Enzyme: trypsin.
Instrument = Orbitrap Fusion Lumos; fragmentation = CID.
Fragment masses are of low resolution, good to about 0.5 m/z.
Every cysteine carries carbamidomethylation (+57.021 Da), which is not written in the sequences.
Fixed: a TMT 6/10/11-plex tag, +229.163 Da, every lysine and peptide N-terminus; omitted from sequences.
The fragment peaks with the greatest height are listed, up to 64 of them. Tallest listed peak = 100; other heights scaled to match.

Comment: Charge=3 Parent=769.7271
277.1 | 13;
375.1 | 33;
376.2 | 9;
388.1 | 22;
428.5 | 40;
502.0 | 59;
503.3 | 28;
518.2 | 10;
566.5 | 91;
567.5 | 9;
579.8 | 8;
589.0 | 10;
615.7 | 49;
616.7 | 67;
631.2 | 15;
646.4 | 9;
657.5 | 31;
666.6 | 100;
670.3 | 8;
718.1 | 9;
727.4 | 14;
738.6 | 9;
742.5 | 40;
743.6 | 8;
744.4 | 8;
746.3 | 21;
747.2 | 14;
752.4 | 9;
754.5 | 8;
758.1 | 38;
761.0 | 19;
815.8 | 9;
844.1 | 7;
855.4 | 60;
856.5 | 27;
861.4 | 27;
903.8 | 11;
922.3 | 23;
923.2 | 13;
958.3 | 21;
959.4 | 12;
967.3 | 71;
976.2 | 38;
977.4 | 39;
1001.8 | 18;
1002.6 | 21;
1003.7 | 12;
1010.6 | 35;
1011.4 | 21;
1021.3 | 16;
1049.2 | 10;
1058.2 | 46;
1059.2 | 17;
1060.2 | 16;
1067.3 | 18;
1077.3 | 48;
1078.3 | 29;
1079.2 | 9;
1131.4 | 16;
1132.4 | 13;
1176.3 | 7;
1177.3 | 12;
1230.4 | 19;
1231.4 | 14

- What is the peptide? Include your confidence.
  SAPGSLIFEVTDDDQQSLR [firm]

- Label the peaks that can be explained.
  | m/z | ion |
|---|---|
| 375.1 | y3 |
| 376.2 | y3+i |
| 388.1 | b2 |
| 503.3 | y4 |
| 566.5 | b9^2 |
| 589.0 | y10^2 |
| 615.7 | b10^2 |
| 631.2 | y5 |
| 657.5 | b11-H2O^2 |
| 666.6 | b11^2 |
| 742.5 | b6 |
| 743.6 | b6+i |
| 746.3 | y6 |
| 844.1 | y7-NH3 |
| 855.4 | b7 |
| 856.5 | b7+i |
| 861.4 | y7 |
| 967.3 | b16^2 |
| 976.2 | y8 |
| 1002.6 | b8 |
| 1003.7 | b8+i |
| 1010.6 | b17^2 |
| 1058.2 | b18-H2O^2 |
| 1067.3 | b18^2 |
| 1077.3 | y9 |
| 1078.3 | y9+i |
| 1131.4 | b9 |
| 1132.4 | b9+i |
| 1176.3 | y10 |

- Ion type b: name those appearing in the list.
  b2, b6, b7, b8, b9, b10, b11, b16, b17 and b18.

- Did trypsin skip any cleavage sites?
  No missed sites.

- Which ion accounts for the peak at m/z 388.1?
  The signal at m/z 388.1 is annotated b2: the first 2 residues (SA), charge 1+.

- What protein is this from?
  Cadherin-17 (Cdh17, Q9R100), residues 680 to 698.